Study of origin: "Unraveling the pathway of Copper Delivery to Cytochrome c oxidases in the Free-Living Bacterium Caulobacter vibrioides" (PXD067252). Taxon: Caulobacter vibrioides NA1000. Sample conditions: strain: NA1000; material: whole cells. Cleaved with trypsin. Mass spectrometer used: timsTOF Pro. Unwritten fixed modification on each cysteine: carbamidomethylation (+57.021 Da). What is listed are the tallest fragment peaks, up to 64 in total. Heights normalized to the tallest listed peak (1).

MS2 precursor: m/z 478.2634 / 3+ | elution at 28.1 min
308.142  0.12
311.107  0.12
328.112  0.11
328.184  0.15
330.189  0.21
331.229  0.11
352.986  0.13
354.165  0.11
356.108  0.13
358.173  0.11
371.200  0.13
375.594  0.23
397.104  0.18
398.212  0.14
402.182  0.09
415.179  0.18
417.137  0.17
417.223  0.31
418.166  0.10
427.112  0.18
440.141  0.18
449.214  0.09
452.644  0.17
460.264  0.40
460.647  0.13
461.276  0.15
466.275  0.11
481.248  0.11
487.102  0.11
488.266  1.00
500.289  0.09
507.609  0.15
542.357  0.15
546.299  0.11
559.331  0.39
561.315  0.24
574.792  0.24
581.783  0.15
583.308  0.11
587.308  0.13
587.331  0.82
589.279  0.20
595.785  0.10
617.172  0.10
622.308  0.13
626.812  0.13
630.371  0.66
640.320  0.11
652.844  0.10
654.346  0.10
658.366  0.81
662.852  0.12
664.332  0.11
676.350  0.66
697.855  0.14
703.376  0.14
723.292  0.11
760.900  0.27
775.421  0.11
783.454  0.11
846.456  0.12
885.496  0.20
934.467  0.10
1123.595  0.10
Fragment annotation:
- 331.229: y3 +ALK
- 561.315: y5 +ET
- 676.350: y6 +D
- 775.421: y7 +V
- 846.456: y8 +A
- 417.223: b3 +RPY
- 488.266: b4 +A
- 587.331: b5 +V
- 658.366: b6 +A
- 587.308: b11++
- 460.264: a4
- 559.331: a5
- 630.371: a6
- 415.179: int(AVDE)
Candidates, best first:
#1 RPYAVAVDETALK, very high, 99%
Formula: C64H105N17O20; Calculated monoisotopic mass: 1431.7722 Da; Mass error: -2.7 ppm; Explained intensity: 46%; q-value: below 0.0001; Protein's organism: Caulobacter vibrioides; Stretches of unproven order: R1-Y3, E9-T10, L12-K13